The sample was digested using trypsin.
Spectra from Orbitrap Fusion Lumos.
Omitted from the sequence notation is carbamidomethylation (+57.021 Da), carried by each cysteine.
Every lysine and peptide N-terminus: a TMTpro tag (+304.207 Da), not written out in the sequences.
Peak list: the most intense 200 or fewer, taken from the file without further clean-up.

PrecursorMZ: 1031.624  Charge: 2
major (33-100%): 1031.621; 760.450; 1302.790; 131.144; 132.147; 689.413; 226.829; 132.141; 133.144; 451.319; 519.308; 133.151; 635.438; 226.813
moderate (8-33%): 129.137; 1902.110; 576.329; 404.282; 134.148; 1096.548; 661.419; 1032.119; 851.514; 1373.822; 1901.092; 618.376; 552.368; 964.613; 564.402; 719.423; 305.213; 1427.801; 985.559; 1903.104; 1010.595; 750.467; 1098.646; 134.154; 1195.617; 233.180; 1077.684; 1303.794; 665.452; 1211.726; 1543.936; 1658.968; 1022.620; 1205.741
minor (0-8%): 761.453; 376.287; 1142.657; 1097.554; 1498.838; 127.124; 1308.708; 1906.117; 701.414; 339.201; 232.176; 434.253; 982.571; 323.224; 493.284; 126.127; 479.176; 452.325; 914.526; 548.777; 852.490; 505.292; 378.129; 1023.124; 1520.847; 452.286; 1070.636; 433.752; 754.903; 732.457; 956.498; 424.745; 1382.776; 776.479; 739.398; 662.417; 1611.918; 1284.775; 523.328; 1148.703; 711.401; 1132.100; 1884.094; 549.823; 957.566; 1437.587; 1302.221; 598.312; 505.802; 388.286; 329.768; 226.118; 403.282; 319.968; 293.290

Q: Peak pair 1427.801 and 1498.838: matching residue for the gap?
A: The spacing of 71.037 matches alanine (A), whose residue mass is 71.037.

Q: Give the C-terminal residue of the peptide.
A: It is lysine (K).

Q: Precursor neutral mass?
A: Take the m/z, subtract 1.00728, multiply what remains by 2, and you get 2061.233 Da.

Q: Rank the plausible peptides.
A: {"VN(+0.98)GIAPGAILTDALK": 0.99}

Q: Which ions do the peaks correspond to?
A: prec(2+) (1031.62), b5 (760.45), y10 (1302.79), reporter (131.14), reporter (132.15), b4 (689.41), reporter (132.14), reporter (133.14), y1 (451.32), b2 (519.31), reporter (133.15), y3 (635.44), reporter (129.14), b3 (576.33), b1 (404.28), reporter (134.15), a4 (661.42), prec(2+) M+1 (1032.12), y5 (851.51), y11 (1373.82), y2 (564.40), intact tag (305.21), b12 (1427.80), b8 (985.56), y4 (750.47), b9 (1098.65), reporter (134.15), y7 (1077.68), y10 M+1 (1303.79), b10 (1211.73), y13 (1543.94), y14 (1658.97), prec-H2O(2+) (1022.62), y9 (1205.74), b5 M+1 (761.45), a1 (376.29), b13 (1498.84), reporter (127.12), int GIAP (339.20), reporter (126.13), y1 M+1 (452.33), b7 (914.53), prec-H2O(2+) M+1 (1023.12), int PGAIL (452.29), y4-H2O (732.46), a4 M+1 (662.42), b14 (1611.92), y10-H2O (1284.78), a8 (957.57), int APG (226.12)

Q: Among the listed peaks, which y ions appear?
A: y1, y2, y3, y4, y5, y7, y9, y10, y11, y13 and y14.